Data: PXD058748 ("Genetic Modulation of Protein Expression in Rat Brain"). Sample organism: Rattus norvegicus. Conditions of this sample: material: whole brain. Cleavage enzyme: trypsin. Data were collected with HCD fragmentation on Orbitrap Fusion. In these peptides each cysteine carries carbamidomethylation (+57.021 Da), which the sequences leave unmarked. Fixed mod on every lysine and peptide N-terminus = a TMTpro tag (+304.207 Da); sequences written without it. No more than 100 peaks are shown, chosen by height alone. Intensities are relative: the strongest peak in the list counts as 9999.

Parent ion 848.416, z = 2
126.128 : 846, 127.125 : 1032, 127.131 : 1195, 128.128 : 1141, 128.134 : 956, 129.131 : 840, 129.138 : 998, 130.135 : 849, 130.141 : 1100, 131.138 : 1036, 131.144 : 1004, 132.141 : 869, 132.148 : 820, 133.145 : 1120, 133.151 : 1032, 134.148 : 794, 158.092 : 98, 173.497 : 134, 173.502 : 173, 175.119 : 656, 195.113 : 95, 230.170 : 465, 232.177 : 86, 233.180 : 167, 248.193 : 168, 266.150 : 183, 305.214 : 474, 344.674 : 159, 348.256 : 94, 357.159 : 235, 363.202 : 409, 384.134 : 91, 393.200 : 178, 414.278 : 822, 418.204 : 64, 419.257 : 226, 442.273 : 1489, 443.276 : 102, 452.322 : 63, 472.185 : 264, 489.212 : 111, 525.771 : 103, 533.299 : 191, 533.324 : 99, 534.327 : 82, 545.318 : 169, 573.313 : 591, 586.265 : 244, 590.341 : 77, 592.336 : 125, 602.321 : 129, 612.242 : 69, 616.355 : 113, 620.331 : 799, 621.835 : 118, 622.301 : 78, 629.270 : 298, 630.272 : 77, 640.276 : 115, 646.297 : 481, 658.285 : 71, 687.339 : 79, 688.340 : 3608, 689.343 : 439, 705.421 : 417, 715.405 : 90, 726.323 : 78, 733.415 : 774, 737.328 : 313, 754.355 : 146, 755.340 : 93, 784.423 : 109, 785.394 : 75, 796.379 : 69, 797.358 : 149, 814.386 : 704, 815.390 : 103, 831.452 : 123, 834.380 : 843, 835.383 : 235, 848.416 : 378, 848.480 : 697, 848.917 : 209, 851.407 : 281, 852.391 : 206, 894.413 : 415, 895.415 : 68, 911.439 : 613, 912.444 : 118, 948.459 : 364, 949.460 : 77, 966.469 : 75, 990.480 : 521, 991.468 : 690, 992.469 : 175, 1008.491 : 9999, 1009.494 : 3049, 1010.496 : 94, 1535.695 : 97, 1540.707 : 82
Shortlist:
* HMDPPPAPMQDR, near certain
PTMs: only the fixed ones; Molecular formula: C66[13C]7H115N19[15N]2O21S2; Monoisotopic mass: 1694.8193 Da; Matched intensity: 82%; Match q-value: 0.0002; Source protein: Microtubule-associated protein 1B (Map1b, P15205); Protein positions: 2190-2201; Protein's organism: Rattus norvegicus; Measured neutral mass: 1694.817 Da; Stretches of unproven order: P6-A7, P8-M9, Q10-D11
Matched peaks:
y9	1008.491
b3	688.340
y9+i	1009.494
b1	442.273
tag reporter	127.131
tag reporter	128.128
tag reporter	133.145
tag reporter	130.141
tag reporter	131.138
tag reporter	127.125
tag reporter	133.151
tag reporter	131.144
tag reporter	129.138
tag reporter	128.134
tag reporter	132.141
tag reporter	130.135
tag reporter	126.128
tag reporter	129.131
a1	414.278
tag reporter	132.148
tag reporter	134.148
y7	814.386
y9-NH3	991.468
y1	175.119
y8	911.439
b2	573.313
y9-H2O	990.480
y5	646.297
whole tag	305.214
b3+i	689.343
y8-NH3	894.413
internal-PPPA	363.202
prec^2	848.416
y5-NH3	629.270
internal-PMQD	472.185
internal-PMQ	357.159
prec^2+i	848.917
internal-PPA	266.150
y9-NH3+i	992.469
a2	545.318
y7-NH3	797.358
y8+i	912.444
internal-PAPMQD	640.276
y7+i	815.390
b7^2	525.771
b1+i	443.276
y1-NH3	158.092
internal-PP	195.113
y9+2i	1010.496
internal-PPAPMQ	622.301
y5-NH3+i	630.272
b4	785.394
y7-H2O	796.379
y8-NH3+i	895.415
y3	418.204